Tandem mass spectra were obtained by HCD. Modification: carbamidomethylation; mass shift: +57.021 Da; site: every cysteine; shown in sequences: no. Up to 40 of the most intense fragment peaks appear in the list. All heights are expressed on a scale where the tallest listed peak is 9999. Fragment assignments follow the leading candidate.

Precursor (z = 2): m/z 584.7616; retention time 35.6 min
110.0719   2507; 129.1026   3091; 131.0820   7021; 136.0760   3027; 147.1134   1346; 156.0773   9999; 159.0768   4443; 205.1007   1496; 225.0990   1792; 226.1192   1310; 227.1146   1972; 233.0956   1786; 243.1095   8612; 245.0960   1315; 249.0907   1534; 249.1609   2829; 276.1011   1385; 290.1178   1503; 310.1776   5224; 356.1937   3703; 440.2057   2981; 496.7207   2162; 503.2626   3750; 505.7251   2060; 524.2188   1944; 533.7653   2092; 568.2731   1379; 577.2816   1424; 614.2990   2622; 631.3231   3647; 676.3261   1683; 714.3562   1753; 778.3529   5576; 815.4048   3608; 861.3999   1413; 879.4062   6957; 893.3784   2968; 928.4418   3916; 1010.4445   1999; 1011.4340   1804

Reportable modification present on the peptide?
Affirmative: oxidation on M5.

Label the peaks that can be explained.
110.0719 H immonium | 131.0820 a2+ | 156.0773 y1+ | 159.0768 b2+ | 205.1007 internal MT-CO | 225.0990 y2-H2O+ | 233.0956 internal MT | 243.1095 y2+ | 249.0907 internal TM(+15.99) | 276.1011 internal M(+15.99)Q | 290.1178 b3+ | 356.1937 y3+ | 440.2057 y7++ | 496.7207 y8-H2O++ | 503.2626 y4+ | 505.7251 y8++ | 524.2188 internal TM(+15.99)QF | 614.2990 y5-NH3+ | 631.3231 y5+ | 714.3562 y6-CH4SO+ | 778.3529 y6+ | 815.4048 y7-CH4SO+ | 861.3999 y7-H2O+ | 879.4062 y7+ | 1010.4445 y8+

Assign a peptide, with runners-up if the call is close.
1. SAMTM(+15.99)QFISH [confident]